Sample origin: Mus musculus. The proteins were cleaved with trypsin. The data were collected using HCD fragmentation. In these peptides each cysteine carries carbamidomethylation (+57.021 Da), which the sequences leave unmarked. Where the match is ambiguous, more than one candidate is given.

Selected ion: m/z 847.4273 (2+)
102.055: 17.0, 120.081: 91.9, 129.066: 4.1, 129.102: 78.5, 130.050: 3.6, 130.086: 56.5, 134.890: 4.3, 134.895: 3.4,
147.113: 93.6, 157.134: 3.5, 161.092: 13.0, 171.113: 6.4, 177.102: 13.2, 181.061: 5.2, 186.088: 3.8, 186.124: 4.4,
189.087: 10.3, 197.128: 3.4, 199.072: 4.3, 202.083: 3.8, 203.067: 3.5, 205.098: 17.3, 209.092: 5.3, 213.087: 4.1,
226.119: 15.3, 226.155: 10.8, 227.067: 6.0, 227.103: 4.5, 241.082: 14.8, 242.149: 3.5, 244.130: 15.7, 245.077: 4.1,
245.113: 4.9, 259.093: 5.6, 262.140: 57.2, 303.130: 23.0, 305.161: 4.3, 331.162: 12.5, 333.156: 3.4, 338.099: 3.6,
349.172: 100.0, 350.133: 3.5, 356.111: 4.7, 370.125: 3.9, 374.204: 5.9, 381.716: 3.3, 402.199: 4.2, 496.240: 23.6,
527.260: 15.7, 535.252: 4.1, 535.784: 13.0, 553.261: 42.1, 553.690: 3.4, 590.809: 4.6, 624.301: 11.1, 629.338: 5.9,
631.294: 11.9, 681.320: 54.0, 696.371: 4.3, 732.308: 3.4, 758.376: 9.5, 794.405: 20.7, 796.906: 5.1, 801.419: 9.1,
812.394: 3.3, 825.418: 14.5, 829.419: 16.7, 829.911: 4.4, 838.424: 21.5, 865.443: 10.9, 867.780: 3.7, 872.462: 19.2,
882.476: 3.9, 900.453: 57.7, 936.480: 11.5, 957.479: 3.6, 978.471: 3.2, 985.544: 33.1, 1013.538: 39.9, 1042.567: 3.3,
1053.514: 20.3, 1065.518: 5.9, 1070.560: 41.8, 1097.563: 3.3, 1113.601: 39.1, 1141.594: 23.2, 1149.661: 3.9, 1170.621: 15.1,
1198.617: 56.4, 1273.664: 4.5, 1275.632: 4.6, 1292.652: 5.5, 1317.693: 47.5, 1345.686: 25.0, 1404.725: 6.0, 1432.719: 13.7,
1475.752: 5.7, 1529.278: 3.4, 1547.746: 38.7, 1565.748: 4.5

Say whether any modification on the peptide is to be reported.
No, nothing to report.

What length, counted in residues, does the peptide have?
The peptide has 17 residues.

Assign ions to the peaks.
| m/z | ion |
|---|---|
| 147.113 | y1 |
| 262.140 | y2 |
| 349.172 | y3 |
| 496.240 | y4 |
| 553.261 | y5 |
| 624.301 | y6 |
| 681.320 | y7 |
| 794.405 | y8 |
| 865.443 | y9 |
| 936.480 | y10 |
| 1065.518 | y11 |
| 1292.652 | y13 |
| 696.371 | y14^2 |
| 796.906 | y16^2 |
| 189.087 | b2 |
| 303.130 | b3 |
| 402.199 | b4 |
| 629.338 | b6 |
| 758.376 | b7 |
| 829.419 | b8 |
| 900.453 | b9 |
| 1013.538 | b10 |
| 1070.560 | b11 |
| 535.784 | b11^2 |
| 1141.594 | b12 |
| 1198.617 | b13 |
| 1345.686 | b14 |
| 1432.719 | b15 |
| 1547.746 | b16 |
| 129.102 | y1-H2O |
| 130.086 | y1-NH3 |
| 244.130 | y2-H2O |
| 245.113 | y2-NH3 |
| 331.162 | y3-H2O |
| 535.252 | y5-H2O |
| 1275.632 | y13-NH3 |
| 812.394 | b8-NH3 |
| 590.809 | b13-H2O^2 |
| 161.092 | a2 |
| 374.204 | a4 |
| 801.419 | a8 |
| 872.462 | a9 |
| 985.544 | a10 |
| 1042.567 | a11 |
| 1113.601 | a12 |
| 1170.621 | a13 |
| 1317.693 | a14 |
| 1404.725 | a15 |
| 838.424 | prec-H2O^2 |
| 129.066 | int GA |
| 171.113 | int VA |
| 177.102 | int GF-CO |
| 186.088 | int GAG |
| 202.083 | int SN |
| 203.067 | int SD |
| 205.098 | int GF |
| 242.149 | int ALG |
| 333.156 | int GAGF |
| 350.133 | int FSD |
| 102.055 | imm. E |
| 120.081 | imm. F |

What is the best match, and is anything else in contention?
TSNVAREAALGAGFSDK (firm, 99%)

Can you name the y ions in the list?
y1, y2, y3, y4, y5, y6, y7, y8, y9, y10, y11, y13, y14 and y16.

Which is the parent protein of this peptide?
Trifunctional enzyme subunit beta, mitochondrial (Hadhb, Q99JY0), residues 113 to 129.

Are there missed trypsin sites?
1, located after R6.